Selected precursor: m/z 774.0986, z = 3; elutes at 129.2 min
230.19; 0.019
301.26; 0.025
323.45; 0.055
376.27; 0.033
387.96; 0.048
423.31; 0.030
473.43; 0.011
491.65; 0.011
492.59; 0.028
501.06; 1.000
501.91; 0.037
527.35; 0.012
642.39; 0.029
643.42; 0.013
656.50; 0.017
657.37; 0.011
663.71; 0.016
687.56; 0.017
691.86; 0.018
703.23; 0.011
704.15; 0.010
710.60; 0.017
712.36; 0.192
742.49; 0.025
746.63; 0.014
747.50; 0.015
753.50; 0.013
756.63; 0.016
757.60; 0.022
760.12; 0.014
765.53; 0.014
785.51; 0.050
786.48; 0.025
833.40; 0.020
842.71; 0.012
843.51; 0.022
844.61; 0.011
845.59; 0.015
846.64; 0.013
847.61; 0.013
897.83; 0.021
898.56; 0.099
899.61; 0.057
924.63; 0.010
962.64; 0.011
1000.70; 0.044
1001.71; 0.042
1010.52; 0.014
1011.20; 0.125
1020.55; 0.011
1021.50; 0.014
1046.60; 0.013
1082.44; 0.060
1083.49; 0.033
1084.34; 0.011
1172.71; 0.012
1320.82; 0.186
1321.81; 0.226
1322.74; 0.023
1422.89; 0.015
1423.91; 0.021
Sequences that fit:
1. [+229.1629]-APEEELPPLDPEEIRK[+229.1629] - very high
PTMs: a TMT 6/10/11-plex tag on the N-terminus and a TMT 6/10/11-plex tag on K16
Precursor mass error: +0.5 ppm
Backbone bonds with an ion: 8 of 15
Source protein: Ribonucleoprotein PTB-binding 1 (RAVER1, Q8IY67)
Location: 31-46
Residues the ladder does not order: P2-E3, P7-D10, P11-E12, I14-R15
Identified fragments: 301.26: b1, 323.45: y3^2+, 376.27: y1, 387.96: y4^2+, 501.06: y6^2+, 712.36: y10^2+, 757.60: y4-17, 785.51: b5, 786.48: b5 13C, 897.83: y13^2+, 898.56: b6, 899.61: b6 13C, 1000.70: y6, 1320.82: b10, 1422.89: y10

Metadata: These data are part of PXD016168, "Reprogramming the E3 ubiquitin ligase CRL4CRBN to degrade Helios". The sample under study is from Homo sapiens. The sample: run type: fraction series; strain: Jurkat; material: cells; health: T-cell acute lymphoblastic leukemia cell line; time: 4 hours; tmt channels: vehicle (DMSO) x3, ALV1 1 µM, ALV2 1 µM; fraction: 20. Peptides were generated by digestion with trypsin. How were the spectra acquired? On Orbitrap Fusion Lumos, using CID. Expect fragment mass errors of up to 0.5 m/z.